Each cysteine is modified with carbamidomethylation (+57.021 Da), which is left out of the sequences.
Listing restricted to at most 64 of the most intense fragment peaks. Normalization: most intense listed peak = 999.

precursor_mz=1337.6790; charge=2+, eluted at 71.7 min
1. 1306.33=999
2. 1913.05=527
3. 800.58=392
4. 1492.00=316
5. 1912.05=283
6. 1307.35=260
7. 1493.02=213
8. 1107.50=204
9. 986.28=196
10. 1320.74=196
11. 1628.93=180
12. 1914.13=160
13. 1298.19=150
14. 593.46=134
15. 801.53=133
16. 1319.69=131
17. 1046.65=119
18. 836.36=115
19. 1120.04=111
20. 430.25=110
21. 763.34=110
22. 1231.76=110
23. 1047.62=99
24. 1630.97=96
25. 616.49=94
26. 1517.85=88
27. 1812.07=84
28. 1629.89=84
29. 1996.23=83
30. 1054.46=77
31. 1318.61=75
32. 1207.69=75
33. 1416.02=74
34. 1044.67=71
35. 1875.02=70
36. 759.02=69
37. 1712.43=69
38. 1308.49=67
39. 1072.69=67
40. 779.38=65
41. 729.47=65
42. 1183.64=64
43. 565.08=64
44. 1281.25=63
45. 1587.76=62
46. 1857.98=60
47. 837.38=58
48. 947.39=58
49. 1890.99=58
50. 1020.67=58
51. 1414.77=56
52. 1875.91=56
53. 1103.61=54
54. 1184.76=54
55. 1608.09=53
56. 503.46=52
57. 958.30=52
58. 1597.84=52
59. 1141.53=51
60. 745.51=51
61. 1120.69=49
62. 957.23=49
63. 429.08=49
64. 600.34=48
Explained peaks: 503.46 [y4]; 729.47 [y6 +II]; 800.58 [y7 +A]; 1044.67 [y9 +ED]; 1207.69 [y10 +Y]; 1492.00 [y13 +GLN]; 1628.93 [y14 +H]; 1912.05 [y16 +PW]; 1103.61 [y18^2 +FM[+15.9949]]; 763.34 [b7]; 1046.65 [b9 +PW]; 1183.64 [b10 +H]; 1630.97 [b14]; 1875.02 [b16 +ED]; 745.51 [b7-18]; 1857.98 [b16-17]; 616.49 [y5 or b6]; 801.53 [y7 13C]; 1047.62 [b9 13C]; 1184.76 [b10 13C]; 1493.02 [y13 13C]; 1629.89 [y14 13C]; 1875.91 [b16 13C]
Hits:
- NVLAAFM[+15.9949]PWHGLNYEDAIIISQR, 90%
Mods: oxidation on M7
Molecular formula: C122H184N32O34S
Monoisotopic mass: 2673.3373 Da
Error: +2.3 ppm
Backbone bonds with an ion: 9 of 22
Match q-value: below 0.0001
Source protein: DNA-directed RNA polymerase subunit beta (rpoB, U1GE03)
Residues: 704-726
Measured neutral mass: 2673.343 Da

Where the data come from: The biological source of the sample is Cutibacterium granulosum DSM 20700. enzyme=trypsin. The spectra come from Orbitrap Fusion Lumos, and fragmentation was by CID. Expect fragment mass errors of up to 0.5 m/z.